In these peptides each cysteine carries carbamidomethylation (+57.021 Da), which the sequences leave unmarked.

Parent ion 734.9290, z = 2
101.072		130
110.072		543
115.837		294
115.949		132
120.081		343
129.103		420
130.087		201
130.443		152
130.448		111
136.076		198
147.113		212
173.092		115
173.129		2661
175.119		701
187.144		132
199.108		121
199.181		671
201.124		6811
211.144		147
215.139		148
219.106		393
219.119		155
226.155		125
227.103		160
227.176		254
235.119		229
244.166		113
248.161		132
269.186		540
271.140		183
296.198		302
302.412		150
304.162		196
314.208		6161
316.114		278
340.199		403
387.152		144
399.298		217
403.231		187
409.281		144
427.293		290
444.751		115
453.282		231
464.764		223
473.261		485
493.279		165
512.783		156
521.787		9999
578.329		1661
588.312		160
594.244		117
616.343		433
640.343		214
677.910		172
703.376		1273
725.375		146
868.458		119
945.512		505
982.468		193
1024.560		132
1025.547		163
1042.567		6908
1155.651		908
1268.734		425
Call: TVLLPK[GG]SGGVVER [very strong]
Modifications: a diglycine remnant of ubiquitin on K6 | Intensity explained: 85% | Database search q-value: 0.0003 | Protein: Polyribonucleotide 5'-hydroxyl-kinase Clp1 (CLP1, Q92989) | Location: 276-288 | Species: Homo sapiens | Residues whose order the peaks leave open: T1-V2, G8-V10
Annotated peaks: 173.129 is a2 | 175.119 is y1 | 199.181 is int LL-CO | 201.124 is b2 | 211.144 is int LP | 227.176 is int LL | 296.198 is b3-H2O | 304.162 is y2 | 314.208 is b3 | 340.199 is int PK[GG] | 399.298 is a4 | 403.231 is y3 | 409.281 is b4-H2O | 427.293 is b4 | 453.282 is int LPK[GG] | 473.261 is y8++ | 512.783 is y9-H2O++ | 521.787 is y9++ | 578.329 is y10++ | 616.343 is y6 | 640.343 is int PK[GG]SGGV | 703.376 is y7 | 945.512 is y8 | 1024.560 is y9-H2O | 1025.547 is y9-NH3 | 1042.567 is y9 | 1155.651 is y10 | 1268.734 is y11

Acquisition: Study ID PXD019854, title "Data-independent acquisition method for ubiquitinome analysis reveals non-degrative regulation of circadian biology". Sample source (organism): Homo sapiens. The peptides come from proteins digested with trypsin. Note that the data were acquired on Q Exactive with HCD fragmentation.